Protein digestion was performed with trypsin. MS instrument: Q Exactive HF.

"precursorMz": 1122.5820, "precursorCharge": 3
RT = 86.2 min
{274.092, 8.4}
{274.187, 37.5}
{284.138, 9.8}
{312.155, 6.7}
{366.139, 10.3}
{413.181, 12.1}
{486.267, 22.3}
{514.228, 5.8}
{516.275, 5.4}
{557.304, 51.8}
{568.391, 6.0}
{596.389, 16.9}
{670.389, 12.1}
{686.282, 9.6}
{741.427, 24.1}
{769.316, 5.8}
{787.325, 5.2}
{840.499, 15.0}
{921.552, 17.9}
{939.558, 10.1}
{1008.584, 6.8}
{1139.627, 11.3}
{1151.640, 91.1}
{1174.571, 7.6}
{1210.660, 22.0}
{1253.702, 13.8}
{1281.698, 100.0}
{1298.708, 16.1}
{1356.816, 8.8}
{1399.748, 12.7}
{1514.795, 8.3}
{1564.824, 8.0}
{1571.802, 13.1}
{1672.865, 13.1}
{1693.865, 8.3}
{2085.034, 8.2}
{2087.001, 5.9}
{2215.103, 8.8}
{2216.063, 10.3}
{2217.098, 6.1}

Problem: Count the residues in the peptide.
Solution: Residues: 31.

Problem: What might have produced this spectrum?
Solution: RVINLPLDSMAAPWETGDTFPDVVAIAPDVR - 99%

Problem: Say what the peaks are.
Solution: y2 274.187; y4 486.267; y5 557.304; y6 670.389; y7 741.427; y8 840.499; y9 939.558; y11 1151.640; y12 1298.708; y13 1399.748; y14 1514.795; y15 1571.802; y16 1672.865; y19 2085.034; b5 596.389; b8 921.552; b9 1008.584; b10 1139.627; b11 1210.660; b12 1281.698; b14 1564.824; b15 1693.865; b20 2215.103; a5 568.391; a12 1253.702; internal PW 284.138; internal PDV 312.155; internal PWE 413.181; internal PWET 514.228; internal PWETGD 686.282

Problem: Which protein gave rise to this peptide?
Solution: N-acetylmuramoyl-L-alanine amidase (PGLYRP2, Q96PD5), residues 136 to 166.

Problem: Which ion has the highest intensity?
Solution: The peak at m/z 1281.698 is the ion b12, which here means the first 12 residues (RVINLPLDSMAA), charge 1+.